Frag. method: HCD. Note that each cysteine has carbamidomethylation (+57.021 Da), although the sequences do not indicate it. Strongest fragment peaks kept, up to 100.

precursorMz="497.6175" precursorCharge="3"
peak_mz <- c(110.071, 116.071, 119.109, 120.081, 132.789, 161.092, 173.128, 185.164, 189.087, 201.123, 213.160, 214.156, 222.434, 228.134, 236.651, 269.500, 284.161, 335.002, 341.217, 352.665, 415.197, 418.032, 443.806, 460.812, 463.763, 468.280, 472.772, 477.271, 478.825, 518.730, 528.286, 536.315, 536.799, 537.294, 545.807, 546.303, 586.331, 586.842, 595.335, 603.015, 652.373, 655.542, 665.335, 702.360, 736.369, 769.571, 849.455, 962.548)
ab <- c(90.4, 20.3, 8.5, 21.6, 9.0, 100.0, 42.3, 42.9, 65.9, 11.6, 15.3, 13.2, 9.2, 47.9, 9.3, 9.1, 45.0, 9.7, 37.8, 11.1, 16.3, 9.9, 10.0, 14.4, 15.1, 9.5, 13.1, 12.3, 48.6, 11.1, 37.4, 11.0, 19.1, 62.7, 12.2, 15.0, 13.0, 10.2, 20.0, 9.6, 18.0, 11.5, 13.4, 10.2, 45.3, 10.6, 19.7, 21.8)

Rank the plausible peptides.
1. TSLVQLLAHLTGHT	99%

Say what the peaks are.
* 110.07 = H immonium
* 161.09 = a2
* 173.13 = int(SL-CO)
* 185.16 = int(LV-CO)
* 189.09 = b2
* 201.12 = int(SL)
* 213.16 = int(LV)
* 228.13 = int(VQ)
* 284.16 = b3-H2O
* 341.22 = int(LVQ)
* 415.20 = y4
* 472.77 = y9-H2O(2+)
* 528.29 = y5
* 536.80 = y10-H2O(2+)
* 537.29 = y10-NH3(2+)
* 545.81 = y10(2+)
* 546.30 = y10(2+)+i
* 586.33 = y11-H2O(2+)
* 595.34 = y11(2+)
* 665.34 = y6
* 736.37 = y7
* 849.46 = y8
* 962.55 = y9

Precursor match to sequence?
The calculated value is m/z 497.6157, and the resulting error is +3.6 ppm.